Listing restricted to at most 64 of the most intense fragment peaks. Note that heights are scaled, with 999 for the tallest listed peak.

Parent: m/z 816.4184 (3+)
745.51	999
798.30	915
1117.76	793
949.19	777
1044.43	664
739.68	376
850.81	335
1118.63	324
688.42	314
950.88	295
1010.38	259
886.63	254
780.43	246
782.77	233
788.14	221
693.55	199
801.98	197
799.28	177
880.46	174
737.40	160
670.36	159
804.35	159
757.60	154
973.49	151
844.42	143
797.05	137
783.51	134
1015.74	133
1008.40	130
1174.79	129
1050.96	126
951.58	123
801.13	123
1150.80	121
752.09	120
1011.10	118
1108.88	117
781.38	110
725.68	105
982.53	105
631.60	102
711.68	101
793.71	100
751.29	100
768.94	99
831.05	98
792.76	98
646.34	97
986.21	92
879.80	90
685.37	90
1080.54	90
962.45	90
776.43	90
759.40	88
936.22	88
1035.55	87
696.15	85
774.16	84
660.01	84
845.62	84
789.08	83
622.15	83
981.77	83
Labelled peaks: y6+ 688.42, y8+ +GV 844.42, y9+ +E 973.49, y12++ +RQQ 693.55, y13++ +Q 757.60, y15++ +EE 886.63, y16++ +E 950.88, y17++ +E 1015.74, y19++ +FG 1117.76, y19+++ 745.51, b7+ 804.35, b12++ 737.40, b13++ +E 801.98, b17++ 986.21, b20++ +ELS 1150.80, y18++ or b9-NH3+ 1044.43, y8+ isotope 845.62
Assignment: VLFGEEEEQRQQEGVIVELSK as its M+1 isotope 85%
Mods: none
Elemental formula: C106H172N28O38
Explained intensity: 39%
Cleavages seen: 12 of 20
Neutral mass: 2446.233 Da (M+1 peak)
Residues whose order the peaks leave open: V1-L2, F3-G4, R10-Q12, G14-V15, I16-V17, E18-S20

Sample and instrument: Protease: trypsin. Mass spectrometer: LTQ Orbitrap Velos. Fragmentation method: CID. Fragments were measured at unit resolution, so match them within 0.5 m/z.